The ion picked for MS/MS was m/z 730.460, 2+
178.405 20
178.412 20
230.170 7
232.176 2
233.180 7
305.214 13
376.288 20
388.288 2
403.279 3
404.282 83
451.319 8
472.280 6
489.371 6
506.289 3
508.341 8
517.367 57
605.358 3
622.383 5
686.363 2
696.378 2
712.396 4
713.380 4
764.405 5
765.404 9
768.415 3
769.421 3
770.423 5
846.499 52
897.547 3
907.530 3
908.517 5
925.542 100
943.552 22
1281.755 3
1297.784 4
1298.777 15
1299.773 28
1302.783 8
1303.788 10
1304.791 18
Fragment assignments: y1 (451.319) | y2 (508.341) | y3 (622.383) | y5 (846.499) | y6 (943.552) | y6^2+ (472.280) | b1 (404.282) | b2 (517.367) | y3-NH3 (605.358) | y6-H2O (925.542) | a1 (376.288) | a2 (489.371) | whole tag (305.214)
Best match: [TMTpro]-VIPE[Dehydrated]LNGK[TMTpro]
Match confidence: high, 85%
Close rivals: none of these (very low, 15%)
Modified residues: a TMTpro tag on the N-terminus, dehydration on E4 and a TMTpro tag on K8
Theoretical neutral mass: 1458.9055 Da
Intensity explained: 66%
Taxon: Homo sapiens
Order taken from the database: E4-L5

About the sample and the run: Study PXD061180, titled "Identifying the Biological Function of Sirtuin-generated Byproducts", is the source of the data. The sample analysed here came from Homo sapiens. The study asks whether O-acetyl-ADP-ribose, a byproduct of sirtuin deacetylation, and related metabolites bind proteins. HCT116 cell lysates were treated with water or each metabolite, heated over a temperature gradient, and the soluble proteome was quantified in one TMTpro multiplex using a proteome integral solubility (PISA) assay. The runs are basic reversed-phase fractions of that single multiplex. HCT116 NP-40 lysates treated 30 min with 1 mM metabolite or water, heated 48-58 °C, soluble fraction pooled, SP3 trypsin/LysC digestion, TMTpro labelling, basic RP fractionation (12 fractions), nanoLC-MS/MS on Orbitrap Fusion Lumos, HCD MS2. enzyme=trypsin. MS/MS on Orbitrap Fusion Lumos, fragmentation by HCD.